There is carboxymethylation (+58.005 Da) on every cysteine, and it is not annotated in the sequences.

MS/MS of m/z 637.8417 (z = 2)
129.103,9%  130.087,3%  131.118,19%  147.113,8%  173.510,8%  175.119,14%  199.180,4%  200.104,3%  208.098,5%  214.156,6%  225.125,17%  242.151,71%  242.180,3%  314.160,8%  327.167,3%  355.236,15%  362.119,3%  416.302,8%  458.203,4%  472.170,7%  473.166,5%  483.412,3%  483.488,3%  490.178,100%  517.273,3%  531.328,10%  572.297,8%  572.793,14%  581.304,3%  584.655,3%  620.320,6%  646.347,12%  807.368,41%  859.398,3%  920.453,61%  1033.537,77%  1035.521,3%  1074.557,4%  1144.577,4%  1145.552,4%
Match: LQILCDDLKR [firm, 99%]
Mods: only the fixed ones
Calculated mass: 1273.6700 Da
Precursor error: -0.9 ppm
Intensity explained: 61%
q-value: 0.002
From protein: Paramyosin (MEDL_24660, A0A8S3RM96)
Precursor neutral mass: 1273.669 Da
Order not shown by the fragments: C5-D6, L8-K9
Marked peaks: y1 175.12, a2 214.16, b2-NH3 225.13, b2 242.15, b3 355.24, y3 416.30, y8++ 517.27, y4 531.33, y9-H2O++ 572.30, y9-NH3++ 572.79, y9++ 581.30, y6 807.37, b7 859.40, y7 920.45, y8 1033.54, y9-NH3 1144.58

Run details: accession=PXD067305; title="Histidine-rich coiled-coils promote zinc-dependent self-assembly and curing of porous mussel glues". Sample from Mytilus edulis. Gel bands reduced with DTT, alkylated with iodoacetic acid, trypsin digested; nano-LC on Acclaim PepMap C18, 3 h 2-35% acetonitrile gradient; Orbitrap Fusion, MS1 120,000 resolution, HCD MS2 at top speed. The proteins had been digested by trypsin. Data acquired on Orbitrap Fusion.